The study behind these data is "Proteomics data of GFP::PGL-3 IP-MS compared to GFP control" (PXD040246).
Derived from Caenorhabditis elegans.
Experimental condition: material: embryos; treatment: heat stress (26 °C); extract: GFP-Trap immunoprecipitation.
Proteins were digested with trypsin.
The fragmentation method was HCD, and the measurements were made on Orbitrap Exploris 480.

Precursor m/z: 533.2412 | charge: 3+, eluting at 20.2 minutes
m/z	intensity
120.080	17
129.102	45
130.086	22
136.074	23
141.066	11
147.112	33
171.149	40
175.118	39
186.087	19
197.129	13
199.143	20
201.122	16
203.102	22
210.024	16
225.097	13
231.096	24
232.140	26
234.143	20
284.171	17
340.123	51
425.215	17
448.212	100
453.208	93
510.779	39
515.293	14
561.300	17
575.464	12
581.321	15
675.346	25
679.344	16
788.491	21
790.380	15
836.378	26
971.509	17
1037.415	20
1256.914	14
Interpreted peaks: 175.118 -> y1 +R, 232.140 -> y2 +G, 448.212 -> y4 +SE, 561.300 -> y5 +L, 675.346 -> y6 +N, 225.097 -> b2 +SH, 340.123 -> b3 +D, 453.208 -> b4 +I, 1037.415 -> b9, 425.215 -> a4, 201.122 -> internal-LS
Proposed sequence: SHDIPEEDNLSEGR
How sure: confident, 99%
Molecular formula: C64H100N20O28
Matched intensity: 44%
Bond coverage: 8 of 13
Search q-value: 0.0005
Protein: BTB domain-containing protein (CELE_F25E5.1, O76657)
Position in protein: 552-565
Protein's organism: Caenorhabditis elegans
Measured neutral mass: 1596.702 Da
Order taken from the database: S1-H2, P5-D8, S11-E12